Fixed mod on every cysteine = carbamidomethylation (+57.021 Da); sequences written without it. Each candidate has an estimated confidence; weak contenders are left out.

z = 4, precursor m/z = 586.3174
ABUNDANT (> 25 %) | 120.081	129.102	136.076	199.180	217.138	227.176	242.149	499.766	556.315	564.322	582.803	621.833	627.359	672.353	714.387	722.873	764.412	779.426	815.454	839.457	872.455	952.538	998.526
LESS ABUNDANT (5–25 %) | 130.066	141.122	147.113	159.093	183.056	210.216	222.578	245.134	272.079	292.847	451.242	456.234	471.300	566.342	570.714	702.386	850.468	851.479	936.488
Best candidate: LLMLQN[Deamidated]ALTTMLPHHAGLNPR
Posterior probability: 0.95
PTMs: deamidation on N6
Formula: C103H172N30O28S2
Error: +0.3 ppm
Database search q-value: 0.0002
Protein match: Cleavage and polyadenylation specificity factor subunit 1 (CPSF1, Q10570)
Position in protein: 1359-1379
Organism: Homo sapiens
Precursor neutral mass: 2341.240 Da
Order not fixed by the main ion series: M3-L4, M11-L12, G17-R21
Matched peaks:
a2 199.180
internal LM-CO 217.138
b2 227.176
internal LQ 242.149
internal LM 245.134
y8++ 451.242
b4 471.300
y9++ 499.766
y5 556.315
y11++ 621.833
y6 627.359
y12++ 672.353
b6 714.387
y13++ 722.873
y7 764.412
y14++ 779.426
y16++ 872.455
y17++ 936.488
y9 998.526

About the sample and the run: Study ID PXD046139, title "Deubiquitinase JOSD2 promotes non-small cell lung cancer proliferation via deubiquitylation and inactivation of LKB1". The biological material was derived from Homo sapiens. Conditions of this sample: material: cell lysate affinity pull-down. The proteins had been digested by trypsin. Fragmentation by HCD; spectra measured on Q Exactive Plus.